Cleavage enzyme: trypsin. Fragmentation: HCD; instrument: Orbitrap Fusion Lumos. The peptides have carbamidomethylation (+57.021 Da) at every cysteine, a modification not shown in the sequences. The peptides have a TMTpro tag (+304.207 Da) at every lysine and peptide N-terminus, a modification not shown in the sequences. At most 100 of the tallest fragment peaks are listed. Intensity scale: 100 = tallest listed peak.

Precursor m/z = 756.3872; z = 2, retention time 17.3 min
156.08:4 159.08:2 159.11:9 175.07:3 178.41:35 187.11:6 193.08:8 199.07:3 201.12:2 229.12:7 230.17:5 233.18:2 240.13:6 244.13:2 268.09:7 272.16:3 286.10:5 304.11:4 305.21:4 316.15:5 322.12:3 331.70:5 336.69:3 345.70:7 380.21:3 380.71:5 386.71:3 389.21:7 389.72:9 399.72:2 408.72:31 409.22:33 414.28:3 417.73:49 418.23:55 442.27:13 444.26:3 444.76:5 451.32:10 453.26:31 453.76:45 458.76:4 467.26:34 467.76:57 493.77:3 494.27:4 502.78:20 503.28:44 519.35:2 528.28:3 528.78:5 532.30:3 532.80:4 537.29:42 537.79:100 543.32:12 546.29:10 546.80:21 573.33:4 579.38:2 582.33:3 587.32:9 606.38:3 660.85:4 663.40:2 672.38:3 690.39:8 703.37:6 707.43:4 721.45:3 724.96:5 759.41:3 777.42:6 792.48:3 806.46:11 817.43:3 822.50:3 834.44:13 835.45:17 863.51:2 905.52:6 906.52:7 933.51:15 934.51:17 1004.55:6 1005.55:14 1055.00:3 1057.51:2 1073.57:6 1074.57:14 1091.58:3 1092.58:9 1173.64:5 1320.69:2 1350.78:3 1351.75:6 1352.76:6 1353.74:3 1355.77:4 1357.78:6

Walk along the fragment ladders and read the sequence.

Precursor record: m/z 756.3872 | charge 2+ | neutral mass 1510.760 Da.

b-ion series, N-terminus onward, starting at 1.007 (a proton):
b1 442.27: +441.26 = H with the terminal +304.21
b2 543.32: +101.05 = T
b3 690.39: +147.07 = F
b4 777.42: +87.03 = S
b5 834.44: +57.02 = G
b6 933.51: +99.07 = V
b7 1004.55: +71.04 = A
b8 1091.58: +87.03 = S
The last b ion falls 402.18 short of MH+ minus water, which corresponds to a gap that this step does not resolve

These steps get as far as HTFSGVAS<gap 402.18>, leaving the gaps open.

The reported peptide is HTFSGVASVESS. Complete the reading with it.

VESS weighs 402.175, for the gap of 402.18.
The peptide's calculated mass is 1510.759 Da.

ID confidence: almost certain, 99%
Matched peaks: y2-H2O at 175.07, y2 at 193.08, int(SGV) at 244.13, y3-H2O at 304.11, tag ion at 305.21, int(SVE) at 316.15, y3 at 322.12, a1 at 414.28, b1 at 442.27, b6++ at 467.26, b7-H2O++ at 493.77, b7++ at 502.78, b8-H2O++ at 537.29, b2 at 543.32, b8++ at 546.29, b3-H2O at 672.38, b3 at 690.39, b4-H2O at 759.41, b4 at 777.42, b5 at 834.44, a6 at 905.52, b6 at 933.51, b6 iso1 at 934.51, b7 at 1004.55, b8-H2O at 1073.57, b8 at 1091.58